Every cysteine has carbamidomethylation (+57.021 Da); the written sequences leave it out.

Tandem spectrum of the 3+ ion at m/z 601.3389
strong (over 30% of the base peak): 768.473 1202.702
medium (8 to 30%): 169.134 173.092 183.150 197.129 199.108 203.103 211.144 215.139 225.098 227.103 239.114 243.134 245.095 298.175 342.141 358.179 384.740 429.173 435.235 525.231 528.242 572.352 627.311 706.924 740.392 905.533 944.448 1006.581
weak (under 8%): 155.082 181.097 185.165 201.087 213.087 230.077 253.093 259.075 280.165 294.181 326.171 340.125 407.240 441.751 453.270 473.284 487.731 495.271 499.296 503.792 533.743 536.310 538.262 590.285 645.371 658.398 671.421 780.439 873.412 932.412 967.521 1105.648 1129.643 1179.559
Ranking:
#1 LEM(+15.99)PLPVTHPVVRNAL (prob. 99%)
Mods: oxidation on M3; Calculated mass: 1800.9920 Da; Mass error: +1.6 ppm; Backbone bonds with an ion: 11 of 15; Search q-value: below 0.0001; Protein match: Alpha-2-macroglobulin (A2M, Q7SIH1); Residues: 1147-1162; Order not shown by the fragments: L1-E2, R13-L16
Fragment assignments: 169.134 (int PV-CO) | 183.150 (int PL-CO) | 197.129 (int PV) | 211.144 (int PL) | 215.139 (a(2)) | 239.114 (int TH) | 243.134 (b(2)) | 245.095 (int M(+15.99)P) | 280.165 (int PVT-H2O) | 298.175 (int PVT) | 326.171 (b(3)-CH4SO) | 358.179 (int M(+15.99)PL) | 384.740 (y(7)++) | 435.235 (int PVTH) | 453.270 (y(8)++) | 473.284 (y(4)) | 503.792 (y(9)++) | 536.310 (b(5)-CH4SO) | 572.352 (y(5)) | 645.371 (int PLPVTH) | 658.398 (y(12)++) | 671.421 (y(6)) | 706.924 (y(13)++) | 768.473 (y(7)) | 780.439 (y(14)++) | 905.533 (y(8)) | 1006.581 (y(9)) | 1105.648 (y(10)) | 1202.702 (y(11))

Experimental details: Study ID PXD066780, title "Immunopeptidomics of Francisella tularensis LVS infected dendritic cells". A protease was not used on the sample before the peptides were measured. Data acquired on Q Exactive.